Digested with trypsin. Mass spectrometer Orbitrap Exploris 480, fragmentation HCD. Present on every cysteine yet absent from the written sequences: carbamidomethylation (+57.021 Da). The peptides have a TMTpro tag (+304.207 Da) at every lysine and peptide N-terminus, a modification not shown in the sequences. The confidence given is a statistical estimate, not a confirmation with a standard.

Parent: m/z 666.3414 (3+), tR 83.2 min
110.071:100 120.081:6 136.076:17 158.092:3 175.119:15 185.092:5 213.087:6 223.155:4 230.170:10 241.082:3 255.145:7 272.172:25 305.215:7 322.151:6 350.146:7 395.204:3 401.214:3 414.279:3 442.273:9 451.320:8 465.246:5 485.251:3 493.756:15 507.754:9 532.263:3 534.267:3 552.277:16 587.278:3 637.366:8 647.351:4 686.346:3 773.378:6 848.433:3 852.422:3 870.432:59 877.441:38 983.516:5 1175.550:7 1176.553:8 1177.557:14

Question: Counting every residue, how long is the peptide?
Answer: 15 residues.

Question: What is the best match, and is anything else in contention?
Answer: CSLPDHLPSVGEEPR
ID confidence: 0.99

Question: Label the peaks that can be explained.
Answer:
110.071  Imm-H
158.092  y1-NH3
175.119  y1
185.092  int. PS
213.087  int. PD
255.145  y2-NH3
272.172  y2
305.215  intact tag
350.146  int. PDH
401.214  y3
465.246  b1
507.754  b6++
534.267  b2-H2O
552.277  b2
587.278  y5
637.366  a3
647.351  b3-H2O
686.346  y6
773.378  y7
852.422  y8-H2O
870.432  y8
877.441  b5
983.516  y9

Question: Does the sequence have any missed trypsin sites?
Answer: Missed cleavages: none.

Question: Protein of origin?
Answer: Choline/ethanolamine kinase (CHKB, Q9Y259), residues 85 to 99.